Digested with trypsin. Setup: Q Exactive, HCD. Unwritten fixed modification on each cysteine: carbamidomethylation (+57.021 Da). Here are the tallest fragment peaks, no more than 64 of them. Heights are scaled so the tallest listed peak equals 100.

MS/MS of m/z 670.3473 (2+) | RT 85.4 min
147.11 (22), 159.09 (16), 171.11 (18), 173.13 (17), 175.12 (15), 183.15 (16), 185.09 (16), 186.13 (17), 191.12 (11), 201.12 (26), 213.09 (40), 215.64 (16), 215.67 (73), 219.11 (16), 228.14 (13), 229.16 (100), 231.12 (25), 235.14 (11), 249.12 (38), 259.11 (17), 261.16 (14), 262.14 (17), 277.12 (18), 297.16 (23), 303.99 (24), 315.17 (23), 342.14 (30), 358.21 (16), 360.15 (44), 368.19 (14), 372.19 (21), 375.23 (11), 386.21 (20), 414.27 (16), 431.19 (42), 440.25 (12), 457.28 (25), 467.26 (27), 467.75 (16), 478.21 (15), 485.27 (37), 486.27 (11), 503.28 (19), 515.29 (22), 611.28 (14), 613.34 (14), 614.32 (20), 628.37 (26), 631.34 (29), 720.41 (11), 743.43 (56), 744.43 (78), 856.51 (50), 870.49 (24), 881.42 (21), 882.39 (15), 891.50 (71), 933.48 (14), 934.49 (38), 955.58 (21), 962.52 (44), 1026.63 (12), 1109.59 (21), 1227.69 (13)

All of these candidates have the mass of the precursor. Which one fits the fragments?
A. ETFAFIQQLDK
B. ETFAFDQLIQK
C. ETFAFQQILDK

Answer: A, ETFAFIQQLDK. Match counts for b and y ions: 9 for A, 5 for B and 7 for C.

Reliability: firm, 99%
Explained peaks: y6 744.43 | y7 891.50 | y8 962.52 | b3-H2O 360.15 | b4-H2O 431.19 | b2-H2O 213.09 | y4-H2O 485.27 | y5 631.34 | y1 147.11 | y9 1109.59 | y5-NH3 614.32 | y4 503.28 | y2 262.14 | y5-H2O 613.34 | y3 375.23
Looks chimeric with: LGGSAVISLEGKPL (2+), giving b2 171.11 | b3 228.14 | y2 229.16 | b4 315.17 | b5 386.21 | y4 414.27 | y7 743.43